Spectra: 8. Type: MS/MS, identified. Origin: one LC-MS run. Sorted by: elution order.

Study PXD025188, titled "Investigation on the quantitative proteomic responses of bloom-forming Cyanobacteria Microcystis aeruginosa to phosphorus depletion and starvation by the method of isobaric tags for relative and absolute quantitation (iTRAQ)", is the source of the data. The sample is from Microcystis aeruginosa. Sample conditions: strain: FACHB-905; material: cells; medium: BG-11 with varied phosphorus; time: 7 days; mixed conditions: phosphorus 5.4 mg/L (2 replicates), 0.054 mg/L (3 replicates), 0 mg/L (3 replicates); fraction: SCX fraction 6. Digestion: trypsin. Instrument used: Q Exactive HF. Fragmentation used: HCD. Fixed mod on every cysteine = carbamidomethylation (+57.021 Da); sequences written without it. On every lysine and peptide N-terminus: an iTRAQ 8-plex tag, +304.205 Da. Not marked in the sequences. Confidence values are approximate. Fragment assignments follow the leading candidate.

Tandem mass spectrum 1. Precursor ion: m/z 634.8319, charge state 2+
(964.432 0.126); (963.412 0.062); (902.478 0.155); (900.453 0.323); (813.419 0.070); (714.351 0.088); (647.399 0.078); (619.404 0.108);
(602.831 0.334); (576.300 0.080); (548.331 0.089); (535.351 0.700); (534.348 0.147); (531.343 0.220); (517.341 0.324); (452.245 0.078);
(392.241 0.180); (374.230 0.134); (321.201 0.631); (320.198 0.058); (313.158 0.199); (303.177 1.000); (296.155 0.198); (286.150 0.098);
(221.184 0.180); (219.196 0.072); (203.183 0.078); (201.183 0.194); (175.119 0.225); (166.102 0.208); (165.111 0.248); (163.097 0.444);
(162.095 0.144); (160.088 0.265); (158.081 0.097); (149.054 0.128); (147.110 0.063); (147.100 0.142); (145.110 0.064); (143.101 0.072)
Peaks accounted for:
- y2, 303.177
- prec-64(2+), 602.831
- y1, 175.119
- b1, 392.241
- b7-64, 902.478
- a4, 619.404
- y2-17, 286.150
- b3, 548.331
- y7-64, 714.351
- b4, 647.399
- y8-64, 813.419
Best hit: SVGVM(ox)GDQR, 99%
Bonds covered: 5 of 8
Residues whose order the peaks leave open: V2-G3, M5-D7

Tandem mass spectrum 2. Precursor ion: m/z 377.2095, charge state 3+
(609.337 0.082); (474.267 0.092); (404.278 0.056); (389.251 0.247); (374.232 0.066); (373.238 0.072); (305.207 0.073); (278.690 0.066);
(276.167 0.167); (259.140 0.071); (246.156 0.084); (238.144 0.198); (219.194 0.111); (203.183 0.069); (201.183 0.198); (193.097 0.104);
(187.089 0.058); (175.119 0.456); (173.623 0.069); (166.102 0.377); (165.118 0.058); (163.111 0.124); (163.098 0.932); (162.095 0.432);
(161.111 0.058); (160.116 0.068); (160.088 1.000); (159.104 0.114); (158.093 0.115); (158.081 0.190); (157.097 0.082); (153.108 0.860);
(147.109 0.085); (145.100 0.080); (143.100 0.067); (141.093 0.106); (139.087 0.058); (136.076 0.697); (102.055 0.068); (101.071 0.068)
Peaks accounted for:
- immonium Y, 136.076
- y1, 175.119
- y3, 389.251
- y2, 276.167
- y1-17, 158.093
- y5, 609.337
- y2-17, 259.140
- immonium E, 102.055
Best hit: SEGYLTR, 98%
Bonds covered: 4 of 6
Residues whose order the peaks leave open: S1-E2, G3-Y4

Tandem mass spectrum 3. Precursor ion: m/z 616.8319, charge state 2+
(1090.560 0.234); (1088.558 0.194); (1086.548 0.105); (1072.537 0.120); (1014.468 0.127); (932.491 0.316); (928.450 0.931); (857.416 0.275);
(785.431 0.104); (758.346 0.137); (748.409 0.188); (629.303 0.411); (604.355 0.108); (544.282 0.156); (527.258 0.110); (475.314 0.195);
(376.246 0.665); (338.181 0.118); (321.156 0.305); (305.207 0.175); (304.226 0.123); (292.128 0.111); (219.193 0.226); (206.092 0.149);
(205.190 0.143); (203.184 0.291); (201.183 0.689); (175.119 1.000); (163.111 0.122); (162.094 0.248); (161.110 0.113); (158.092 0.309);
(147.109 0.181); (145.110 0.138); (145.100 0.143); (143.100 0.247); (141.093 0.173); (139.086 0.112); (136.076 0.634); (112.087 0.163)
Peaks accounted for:
- y1, 175.119
- b1, 376.246
- immonium Y, 136.076
- y5, 629.303
- y1-17, 158.092
- y2-17, 321.156
- y7, 857.416
- b2, 475.314
- b5, 748.409
- immonium R-17, 112.087
- y6, 758.346
- y2, 338.181
- internal SGF, 292.128
- b3, 604.355
Best hit: AVESGFYR, 99%
Bonds covered: 6 of 7
Residues whose order the peaks leave open: S4-G5

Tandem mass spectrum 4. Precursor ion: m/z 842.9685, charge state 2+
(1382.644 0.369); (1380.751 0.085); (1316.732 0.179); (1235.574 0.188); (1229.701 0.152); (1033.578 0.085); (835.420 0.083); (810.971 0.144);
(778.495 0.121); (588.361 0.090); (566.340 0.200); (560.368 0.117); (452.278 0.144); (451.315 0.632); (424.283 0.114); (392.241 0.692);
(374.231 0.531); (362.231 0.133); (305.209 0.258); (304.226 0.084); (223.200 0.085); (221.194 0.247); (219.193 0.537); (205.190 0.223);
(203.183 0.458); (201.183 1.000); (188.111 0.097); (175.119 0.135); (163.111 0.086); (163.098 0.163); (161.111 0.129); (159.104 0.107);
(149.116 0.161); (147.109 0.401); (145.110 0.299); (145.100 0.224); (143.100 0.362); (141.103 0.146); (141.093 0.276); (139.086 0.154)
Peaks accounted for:
- b1, 392.241
- y1, 451.315
- whole tag, 305.209
- y2, 566.340
- y9-64, 1229.701
- prec-64(2+), 810.971
- y4, 778.495
- a3, 560.368
- b3, 588.361
- y7-64, 1033.578
Best hit: SPVM(ox)GDLVDK, 99%
Bonds covered: 5 of 9
Residues whose order the peaks leave open: P2-V3, M4-D6, L7-V8

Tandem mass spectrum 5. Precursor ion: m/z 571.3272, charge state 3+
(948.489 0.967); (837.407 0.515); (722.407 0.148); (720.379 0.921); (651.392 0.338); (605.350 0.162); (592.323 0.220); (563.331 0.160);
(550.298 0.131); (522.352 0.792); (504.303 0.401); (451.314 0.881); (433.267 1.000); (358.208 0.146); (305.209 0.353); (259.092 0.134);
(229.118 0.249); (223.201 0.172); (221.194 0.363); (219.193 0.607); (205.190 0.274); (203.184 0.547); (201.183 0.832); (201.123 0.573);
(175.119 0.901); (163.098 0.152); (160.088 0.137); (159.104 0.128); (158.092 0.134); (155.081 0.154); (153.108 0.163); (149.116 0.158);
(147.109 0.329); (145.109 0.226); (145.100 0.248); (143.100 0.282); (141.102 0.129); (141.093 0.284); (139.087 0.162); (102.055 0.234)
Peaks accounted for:
- b1, 433.267
- b6, 948.489
- b4, 720.379
- y1, 451.314
- y2, 522.352
- b2, 504.303
- whole tag, 305.209
- y3, 651.392
- immonium E, 102.055
- b3, 605.350
Best hit: QATDIDIEAK, 99%
Bonds covered: 8 of 9
Residues whose order the peaks leave open: I5-D6

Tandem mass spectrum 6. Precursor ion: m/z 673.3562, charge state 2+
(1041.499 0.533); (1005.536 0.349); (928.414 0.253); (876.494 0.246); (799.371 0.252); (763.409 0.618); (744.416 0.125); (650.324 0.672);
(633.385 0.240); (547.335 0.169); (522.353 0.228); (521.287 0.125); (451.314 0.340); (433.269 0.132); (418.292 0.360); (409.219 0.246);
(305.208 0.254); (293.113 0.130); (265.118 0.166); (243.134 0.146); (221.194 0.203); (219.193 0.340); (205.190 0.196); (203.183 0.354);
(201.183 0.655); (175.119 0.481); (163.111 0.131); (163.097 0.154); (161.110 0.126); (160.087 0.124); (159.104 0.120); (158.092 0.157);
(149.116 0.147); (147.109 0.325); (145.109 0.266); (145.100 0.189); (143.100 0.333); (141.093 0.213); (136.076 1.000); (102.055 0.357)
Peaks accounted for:
- y1, 175.119
- b1, 418.292
- immonium E, 102.055
- y7, 928.414
- y6, 799.371
- y3, 409.219
- b2, 547.335
- y1-17, 158.092
Best hit: IEFNESFR, 98%
Bonds covered: 4 of 7
Residues whose order the peaks leave open: F3-E5, S6-F7

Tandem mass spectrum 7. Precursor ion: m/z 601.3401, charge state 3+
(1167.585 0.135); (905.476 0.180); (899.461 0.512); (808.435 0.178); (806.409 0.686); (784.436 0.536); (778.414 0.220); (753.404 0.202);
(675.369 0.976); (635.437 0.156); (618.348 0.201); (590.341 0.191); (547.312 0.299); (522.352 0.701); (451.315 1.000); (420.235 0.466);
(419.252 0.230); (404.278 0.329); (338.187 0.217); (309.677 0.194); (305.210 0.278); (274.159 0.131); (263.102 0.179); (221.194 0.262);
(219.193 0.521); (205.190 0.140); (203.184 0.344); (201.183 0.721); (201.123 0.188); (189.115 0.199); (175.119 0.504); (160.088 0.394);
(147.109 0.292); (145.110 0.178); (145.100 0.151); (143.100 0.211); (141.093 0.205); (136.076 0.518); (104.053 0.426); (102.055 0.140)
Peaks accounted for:
- y1, 451.315
- b4, 675.369
- y2, 522.352
- b5, 806.409
- immonium M, 104.053
- b2, 547.312
- whole tag, 305.210
- b1, 419.252
- a5, 778.414
- b3, 618.348
- b6, 905.476
- y3, 635.437
Best hit: NQAGMVFDLAK, 99%
Bonds covered: 9 of 10
Residues whose order the peaks leave open: F7-D8

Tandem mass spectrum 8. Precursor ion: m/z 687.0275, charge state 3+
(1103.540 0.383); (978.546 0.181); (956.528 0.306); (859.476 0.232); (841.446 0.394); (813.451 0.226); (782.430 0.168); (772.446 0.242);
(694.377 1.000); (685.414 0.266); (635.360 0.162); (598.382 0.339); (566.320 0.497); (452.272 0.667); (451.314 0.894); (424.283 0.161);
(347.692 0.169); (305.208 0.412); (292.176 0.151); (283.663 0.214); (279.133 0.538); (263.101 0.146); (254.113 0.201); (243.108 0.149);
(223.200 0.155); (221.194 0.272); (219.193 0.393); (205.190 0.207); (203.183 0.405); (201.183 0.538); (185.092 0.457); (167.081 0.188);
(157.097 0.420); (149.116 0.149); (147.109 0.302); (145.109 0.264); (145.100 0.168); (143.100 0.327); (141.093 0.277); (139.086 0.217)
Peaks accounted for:
- b3, 694.377
- y1, 451.314
- b2, 566.320
- whole tag, 305.208
- b4, 841.446
- b6, 1103.540
- y2, 598.382
- y6, 956.528
- y3, 685.414
- y4, 772.446
- y5, 859.476
- a4, 813.451
- a1, 424.283
Best hit: FNQFFDPSSSFK, 99%
Bonds covered: 9 of 11
Residues whose order the peaks leave open: F1-N2, F5-D6